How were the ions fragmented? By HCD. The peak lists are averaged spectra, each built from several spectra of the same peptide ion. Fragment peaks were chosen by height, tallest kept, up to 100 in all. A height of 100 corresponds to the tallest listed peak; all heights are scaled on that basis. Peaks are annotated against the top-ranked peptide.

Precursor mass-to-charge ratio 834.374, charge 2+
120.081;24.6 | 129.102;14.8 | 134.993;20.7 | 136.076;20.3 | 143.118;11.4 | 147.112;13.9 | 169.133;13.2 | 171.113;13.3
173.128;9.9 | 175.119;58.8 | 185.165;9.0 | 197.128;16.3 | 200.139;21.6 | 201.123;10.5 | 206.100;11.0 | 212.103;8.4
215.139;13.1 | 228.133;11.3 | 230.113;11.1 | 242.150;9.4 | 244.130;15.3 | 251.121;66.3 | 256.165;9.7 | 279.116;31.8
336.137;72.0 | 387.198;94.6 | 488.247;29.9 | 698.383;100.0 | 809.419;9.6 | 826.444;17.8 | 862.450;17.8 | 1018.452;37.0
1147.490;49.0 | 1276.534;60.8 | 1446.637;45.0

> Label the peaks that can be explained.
[(698.38, "y6"), (387.20, "y3"), (336.14, "b3"), (251.12, "a2"), (175.12, "y1"), (279.12, "b2"), (488.25, "y4"), (120.08, "immonium F"), (826.44, "y7"), (197.13, "internal-LT-H2O"), (171.11, "internal-GL"), (215.14, "internal-LT"), (143.12, "internal-GL-CO"), (809.42, "y7-NH3")]

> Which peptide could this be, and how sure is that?
MFGLEEC(diox)QPLTPDR (0.99)

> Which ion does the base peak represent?
The annotation at m/z 698.383 is y6, which stands for the last 6 residues (PLTPDR), charge 1+.

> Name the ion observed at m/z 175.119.
The ion y1 gives the peak at m/z 175.119; it corresponds to the last residue (R), charge 1+.

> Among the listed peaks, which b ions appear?
b2 and b3.

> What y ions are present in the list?
y1, y3, y4, y6 and y7.